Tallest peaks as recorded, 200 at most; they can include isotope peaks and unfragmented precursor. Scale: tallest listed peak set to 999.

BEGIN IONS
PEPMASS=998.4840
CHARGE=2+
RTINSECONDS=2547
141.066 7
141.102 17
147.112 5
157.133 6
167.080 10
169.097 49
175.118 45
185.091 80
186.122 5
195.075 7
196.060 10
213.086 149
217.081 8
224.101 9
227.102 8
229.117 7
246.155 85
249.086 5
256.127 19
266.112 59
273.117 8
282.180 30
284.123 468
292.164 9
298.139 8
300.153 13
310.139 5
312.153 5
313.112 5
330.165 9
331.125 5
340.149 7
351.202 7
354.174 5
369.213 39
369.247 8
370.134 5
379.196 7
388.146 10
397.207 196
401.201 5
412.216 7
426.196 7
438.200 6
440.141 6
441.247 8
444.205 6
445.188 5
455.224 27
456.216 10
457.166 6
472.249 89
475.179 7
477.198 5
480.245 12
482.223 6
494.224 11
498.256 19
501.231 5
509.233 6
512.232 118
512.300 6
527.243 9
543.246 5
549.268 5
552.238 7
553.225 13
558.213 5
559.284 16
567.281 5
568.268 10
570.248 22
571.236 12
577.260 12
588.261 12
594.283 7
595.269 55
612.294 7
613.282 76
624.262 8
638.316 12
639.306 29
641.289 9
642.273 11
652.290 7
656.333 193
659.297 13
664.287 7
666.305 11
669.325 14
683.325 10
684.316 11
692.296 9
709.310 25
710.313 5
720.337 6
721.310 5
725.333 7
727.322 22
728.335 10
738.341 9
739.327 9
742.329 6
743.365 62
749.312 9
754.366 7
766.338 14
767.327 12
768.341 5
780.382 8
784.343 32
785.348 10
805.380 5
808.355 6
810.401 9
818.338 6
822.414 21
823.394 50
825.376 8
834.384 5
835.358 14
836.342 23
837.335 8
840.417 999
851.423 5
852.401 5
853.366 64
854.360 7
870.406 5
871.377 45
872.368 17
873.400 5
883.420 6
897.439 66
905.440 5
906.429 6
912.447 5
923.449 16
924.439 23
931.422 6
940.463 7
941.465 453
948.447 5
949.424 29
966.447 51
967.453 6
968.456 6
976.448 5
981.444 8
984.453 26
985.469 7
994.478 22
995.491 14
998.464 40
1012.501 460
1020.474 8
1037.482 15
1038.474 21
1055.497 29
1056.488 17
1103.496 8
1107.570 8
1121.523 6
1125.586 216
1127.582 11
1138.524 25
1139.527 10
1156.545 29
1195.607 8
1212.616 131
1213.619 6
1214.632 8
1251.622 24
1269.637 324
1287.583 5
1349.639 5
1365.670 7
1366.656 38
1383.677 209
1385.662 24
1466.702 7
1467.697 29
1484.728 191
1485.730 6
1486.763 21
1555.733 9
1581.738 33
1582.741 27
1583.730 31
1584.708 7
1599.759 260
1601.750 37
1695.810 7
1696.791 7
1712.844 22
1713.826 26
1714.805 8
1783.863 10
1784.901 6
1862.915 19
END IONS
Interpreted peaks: 141.102 internal PA-CO, 169.097 internal PA, 175.118 y1, 185.091 a2, 195.075 b2-H2O, 213.086 b2, 217.081 internal DT, 227.102 internal PE, 229.117 internal LD, 246.155 y2, 256.127 a3, 266.112 b3-H2O, 273.117 internal TNG, 282.180 internal PAL, 284.123 b3, 298.139 internal PEA, 300.153 internal ALD, 312.153 internal LDT-H2O, 313.112 internal DTN-H2O, 330.165 internal LDT, 331.125 internal DTN, 369.213 a4, 379.196 b4-H2O, 388.146 internal DTNG, 397.207 b4, 401.201 internal ALDT, 444.205 internal LDTN, 455.224 y4-NH3, 472.249 y4, 482.223 internal PSPEA, 494.224 b5-H2O, 498.256 internal PALDT, 512.232 b5, 559.284 y5, 595.269 b6-H2O, 612.294 internal PALDTN, 613.282 b6, 639.306 y6-NH3, 656.333 y6, 709.310 b7-H2O, 710.313 b7-H2O iso1, 727.322 b7, 743.365 y7, 766.338 b8-H2O, 784.343 b8, 785.348 b8 iso1, 822.414 y8-H2O, 823.394 y8-NH3, 840.417 y8, 853.366 b9-H2O, 871.377 b9, 923.449 y9-H2O, 924.439 y9-NH3, 941.465 y9, 966.447 b10-H2O, 967.453 b10-H2O iso1, 968.456 b10-H2O iso2, 984.453 b10, 1012.501 y10, 1037.482 b11-H2O, 1038.474 b11-NH3, 1055.497 b11, 1107.570 y11-H2O, 1125.586 y11, 1138.524 b12-H2O, 1139.527 b12-H2O iso1, 1156.545 b12, 1212.616 y12, 1213.619 y12 iso1, 1251.622 y13-H2O, 1269.637 y13, 1365.670 y14-H2O, 1366.656 y14-NH3, 1383.677 y14, 1467.697 y15-NH3, 1484.728 y15, 1485.730 y15 iso1, 1581.738 y16-H2O, 1582.741 y16-H2O iso1, 1599.759 y16, 1695.810 y17-NH3, 1712.844 y17, 1783.863 y18, 1862.915 y19-H2O
Assignment: DPALDTNGSLATPSPSPEAR
ID confidence: 0.99
Formula: C83H134N24O33; Monoisotopic mass: 1994.9545 Da; Error: -0.5 ppm; Explained intensity: 84%; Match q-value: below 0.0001; Precursor neutral mass: 1994.953 Da; Order not shown by the fragments: D1-P2, P17-E18

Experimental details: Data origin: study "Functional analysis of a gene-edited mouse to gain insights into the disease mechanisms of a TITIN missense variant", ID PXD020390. Organism of origin: Mus musculus. Heart proteins fractionated into myofilament and cytoplasmic fractions; digestion on S-Trap 96-well plates following the manufacturer's protocol; LC-MS/MS on a Q Exactive. The sample: material: heart. Protease used: trypsin. Spectra from Q Exactive.